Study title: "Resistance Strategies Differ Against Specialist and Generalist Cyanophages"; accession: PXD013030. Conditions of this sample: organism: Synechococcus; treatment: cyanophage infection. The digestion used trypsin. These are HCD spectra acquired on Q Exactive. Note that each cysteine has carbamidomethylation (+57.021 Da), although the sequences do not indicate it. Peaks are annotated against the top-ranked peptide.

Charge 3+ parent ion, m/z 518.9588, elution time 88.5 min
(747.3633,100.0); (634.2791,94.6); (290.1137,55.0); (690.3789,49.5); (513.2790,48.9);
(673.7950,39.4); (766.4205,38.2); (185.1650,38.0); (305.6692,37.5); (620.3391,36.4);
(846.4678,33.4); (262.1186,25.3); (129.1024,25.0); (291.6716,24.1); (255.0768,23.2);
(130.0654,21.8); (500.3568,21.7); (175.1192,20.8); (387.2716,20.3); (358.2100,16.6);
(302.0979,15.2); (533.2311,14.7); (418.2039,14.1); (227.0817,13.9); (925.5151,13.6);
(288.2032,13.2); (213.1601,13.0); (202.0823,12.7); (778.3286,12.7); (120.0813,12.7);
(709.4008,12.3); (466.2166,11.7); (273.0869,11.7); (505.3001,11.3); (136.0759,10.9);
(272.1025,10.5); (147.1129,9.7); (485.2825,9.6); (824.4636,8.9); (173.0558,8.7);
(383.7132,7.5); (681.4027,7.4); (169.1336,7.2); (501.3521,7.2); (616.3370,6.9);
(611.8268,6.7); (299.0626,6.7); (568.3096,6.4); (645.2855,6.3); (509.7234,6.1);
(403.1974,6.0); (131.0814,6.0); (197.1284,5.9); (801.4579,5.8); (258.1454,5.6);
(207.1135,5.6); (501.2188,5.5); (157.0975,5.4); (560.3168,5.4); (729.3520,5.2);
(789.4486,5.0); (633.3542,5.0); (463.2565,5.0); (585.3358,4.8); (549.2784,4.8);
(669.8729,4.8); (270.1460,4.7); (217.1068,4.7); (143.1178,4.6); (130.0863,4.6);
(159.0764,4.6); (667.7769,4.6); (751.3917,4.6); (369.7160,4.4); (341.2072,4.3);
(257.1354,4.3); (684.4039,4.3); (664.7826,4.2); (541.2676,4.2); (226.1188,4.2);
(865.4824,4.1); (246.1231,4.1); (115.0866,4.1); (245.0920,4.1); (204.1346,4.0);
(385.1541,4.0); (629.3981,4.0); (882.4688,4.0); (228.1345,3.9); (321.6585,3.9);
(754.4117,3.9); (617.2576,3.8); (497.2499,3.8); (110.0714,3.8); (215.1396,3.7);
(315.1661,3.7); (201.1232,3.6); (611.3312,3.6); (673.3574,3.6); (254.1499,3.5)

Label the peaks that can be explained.
- y1-18, 129.1024
- y1-17, 130.0863
- y1, 147.1129
- GGI internal, 228.1345
- PVG internal, 254.1499
- b6^2, 305.6692
- b8^2, 383.7132
- a5, 485.2825
- y5, 505.3001
- b5, 513.2790
- y6, 633.3542
- y7-17, 673.3574
- a7, 681.4027
- y7, 690.3789
- b7, 709.4008
- b8, 766.4205
- y8, 789.4486
- y9, 846.4678
- b9, 865.4824

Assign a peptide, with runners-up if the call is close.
{"ERGGIPVGVGQGTTVK": "very high, 98%"}

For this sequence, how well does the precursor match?
Theoretical m/z 518.9581; mass error +1.3 ppm.

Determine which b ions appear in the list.
b5, b6, b7, b8 and b9.

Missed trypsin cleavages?
No cut occurred after R2, so the count is 1.

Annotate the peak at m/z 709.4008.
You are looking at b7 at m/z 709.4008, which corresponds to the first 7 residues (ERGGIPV), charge 1+.